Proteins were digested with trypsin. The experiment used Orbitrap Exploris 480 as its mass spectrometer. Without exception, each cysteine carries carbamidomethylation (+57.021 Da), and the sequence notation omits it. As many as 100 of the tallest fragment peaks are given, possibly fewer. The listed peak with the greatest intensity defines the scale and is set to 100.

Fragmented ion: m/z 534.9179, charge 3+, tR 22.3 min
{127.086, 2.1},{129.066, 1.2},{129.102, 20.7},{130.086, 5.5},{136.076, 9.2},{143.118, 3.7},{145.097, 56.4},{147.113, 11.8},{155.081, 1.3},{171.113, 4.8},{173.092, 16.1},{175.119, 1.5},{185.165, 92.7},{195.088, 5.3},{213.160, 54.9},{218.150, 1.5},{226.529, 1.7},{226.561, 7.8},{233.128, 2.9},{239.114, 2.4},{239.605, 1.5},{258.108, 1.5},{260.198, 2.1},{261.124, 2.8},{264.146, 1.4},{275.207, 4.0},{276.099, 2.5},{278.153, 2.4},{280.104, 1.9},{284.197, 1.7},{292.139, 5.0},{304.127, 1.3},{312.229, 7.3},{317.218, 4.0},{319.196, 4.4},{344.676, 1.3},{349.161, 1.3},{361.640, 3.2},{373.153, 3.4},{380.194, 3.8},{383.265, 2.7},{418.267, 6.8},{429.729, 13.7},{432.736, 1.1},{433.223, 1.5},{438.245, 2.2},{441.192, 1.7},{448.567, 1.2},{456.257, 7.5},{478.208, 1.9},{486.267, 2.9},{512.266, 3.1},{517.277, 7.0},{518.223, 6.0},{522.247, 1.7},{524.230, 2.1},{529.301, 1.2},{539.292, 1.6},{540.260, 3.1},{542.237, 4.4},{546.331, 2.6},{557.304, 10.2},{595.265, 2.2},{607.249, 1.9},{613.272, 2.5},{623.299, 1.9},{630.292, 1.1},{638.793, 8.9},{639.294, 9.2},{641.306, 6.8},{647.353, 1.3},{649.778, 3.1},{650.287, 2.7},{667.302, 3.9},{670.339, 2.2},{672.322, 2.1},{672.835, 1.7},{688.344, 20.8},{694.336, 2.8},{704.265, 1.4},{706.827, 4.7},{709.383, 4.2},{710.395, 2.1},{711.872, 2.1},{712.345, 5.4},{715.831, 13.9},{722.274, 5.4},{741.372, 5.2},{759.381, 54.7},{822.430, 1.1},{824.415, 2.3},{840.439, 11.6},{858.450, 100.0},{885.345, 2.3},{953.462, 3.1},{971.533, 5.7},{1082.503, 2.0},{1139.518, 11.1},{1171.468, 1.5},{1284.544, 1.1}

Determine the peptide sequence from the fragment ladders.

The neutral mass of the precursor (m/z 534.9179, 3+) is 1601.732 Da.

y series read C-terminus first; origin at water plus a proton (19.018):
y1 147.113: +128.095 = K
y2 260.198: +113.085 = L/I
y3 317.218: +57.020 = G
y4 418.267: +101.049 = T
y5 546.331: +128.064 = Q
y6 709.383: +163.052 = Y
y7 824.415: +115.032 = D
y8 953.462: +129.047 = E
y9 1082.503: +129.041 = E
y10 1139.518: +57.015 = G
Subtract the last y ion from the whole peptide (MH+): 463.22 = an open gap

For the b series, read from the N-terminus and start from a proton (1.007):
b2 173.092: +172.085 = a mass that would fit A + T
b(n) 650.287: +477.195 = an open gap

From b 173.092, y 1139.518 and the neutral mass: 291.14 = a mass that would fit Q + Y

Sequence with mass gaps: {172.085}{291.14}GEEDYQTGLK. Each L may be isoleucine.

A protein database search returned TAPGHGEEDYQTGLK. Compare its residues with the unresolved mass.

The gap of 172.085 is TA, calculated 172.085.
The gap of 291.14 is PGH, calculated 291.133.
Total: 1601.732 Da calculated, 1601.732 Da from the precursor.

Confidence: 0.99
Fragment ions:
y1-H2O 129.102
y1-NH3 130.086
imm. Y 136.076
a2 145.097
y1 147.113
b2-H2O 155.081
b2 173.092
y2 260.198
b6^2+ 261.124
PGH internal 292.139
y3 317.218
PGHG internal 349.161
y4 418.267
PGHGE internal 478.208
y5-NH3 529.301
y5 546.331
PGHGEE internal 607.249
y11^2+ 638.793
y11^2+ 13C 639.294
b7 650.287
y12^2+ 667.302
y13-H2O^2+ 706.827
y6 709.383
y13^2+ 715.831
y7 824.415
y8 953.462
y9 1082.503
y10 1139.518